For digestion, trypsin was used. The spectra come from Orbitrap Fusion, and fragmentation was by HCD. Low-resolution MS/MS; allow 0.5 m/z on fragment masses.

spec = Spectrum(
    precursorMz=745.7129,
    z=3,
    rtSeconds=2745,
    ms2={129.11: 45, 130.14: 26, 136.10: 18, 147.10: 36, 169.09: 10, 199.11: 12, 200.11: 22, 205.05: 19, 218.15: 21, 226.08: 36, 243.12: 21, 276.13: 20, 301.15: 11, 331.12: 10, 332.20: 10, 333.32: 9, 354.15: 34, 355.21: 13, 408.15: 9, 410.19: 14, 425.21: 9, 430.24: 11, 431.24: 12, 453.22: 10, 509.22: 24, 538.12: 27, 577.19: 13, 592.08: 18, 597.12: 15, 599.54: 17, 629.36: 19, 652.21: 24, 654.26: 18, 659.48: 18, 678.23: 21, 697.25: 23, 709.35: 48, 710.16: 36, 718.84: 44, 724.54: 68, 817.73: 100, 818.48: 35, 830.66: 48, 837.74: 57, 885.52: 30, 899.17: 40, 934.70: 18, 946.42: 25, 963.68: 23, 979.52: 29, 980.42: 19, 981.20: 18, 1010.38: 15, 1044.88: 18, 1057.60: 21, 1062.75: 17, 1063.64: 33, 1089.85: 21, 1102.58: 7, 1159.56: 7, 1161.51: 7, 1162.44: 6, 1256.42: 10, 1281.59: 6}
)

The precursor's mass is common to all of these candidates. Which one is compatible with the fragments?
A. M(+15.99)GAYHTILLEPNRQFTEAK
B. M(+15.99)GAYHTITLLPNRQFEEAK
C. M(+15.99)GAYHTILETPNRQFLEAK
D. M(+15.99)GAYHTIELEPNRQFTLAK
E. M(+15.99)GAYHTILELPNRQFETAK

Answer: D
Ion matches (b and y): 9 for A, 8 for B, 9 for C, 13 for D and 8 for E.

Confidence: near certain, 99%
Peak annotations: y1-18 = 129.11; immonium Y = 136.10; y1 = 147.10; y2-18 = 200.11; b2 = 205.05; y2 = 218.15; b3 = 276.13; y3 = 331.12; y6^2 = 354.15; y9^2 = 538.12; y16^3 = 654.26; y14^2 = 830.66; y15^2 = 899.17; y18^2 or b18^2 = 1044.88; y9-17 = 1057.60; b10 = 1161.51; b10 M+1 = 1162.44